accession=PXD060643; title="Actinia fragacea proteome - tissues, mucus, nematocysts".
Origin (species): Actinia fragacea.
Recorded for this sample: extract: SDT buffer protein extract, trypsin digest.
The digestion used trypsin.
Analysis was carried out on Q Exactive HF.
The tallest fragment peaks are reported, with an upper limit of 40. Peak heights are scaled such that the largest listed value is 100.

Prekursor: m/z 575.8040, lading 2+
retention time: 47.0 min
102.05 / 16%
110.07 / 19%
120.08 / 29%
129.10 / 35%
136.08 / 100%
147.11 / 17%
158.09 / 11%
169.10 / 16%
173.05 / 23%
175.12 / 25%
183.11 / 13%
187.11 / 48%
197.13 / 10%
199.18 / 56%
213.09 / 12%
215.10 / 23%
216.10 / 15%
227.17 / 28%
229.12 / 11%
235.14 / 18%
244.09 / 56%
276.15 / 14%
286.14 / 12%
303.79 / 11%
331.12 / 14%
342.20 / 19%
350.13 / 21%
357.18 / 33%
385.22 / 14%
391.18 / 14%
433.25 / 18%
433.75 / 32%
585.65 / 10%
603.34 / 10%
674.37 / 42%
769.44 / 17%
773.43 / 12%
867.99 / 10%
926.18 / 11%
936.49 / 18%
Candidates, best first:
#1 DVYVALVDEK - 99%
Share of listed intensity explained: 40%; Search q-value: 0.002; Protein: Uncharacterized protein LOC116293536 (LOC116293536, A0A6P8HW66); Protein positions: 263-272; Neutral mass: 1149.593 Da; Order not shown by the fragments: D1-V2, L6-V7
Explained peaks: 102.05: immonium E | 129.10: y1-H2O | 136.08: immonium Y | 147.11: y1 | 187.11: a2 | 215.10: b2 | 276.15: y2 | 391.18: y3 | 433.25: internal VYVA | 603.34: y5 | 674.37: y6 | 773.43: y7 | 936.49: y8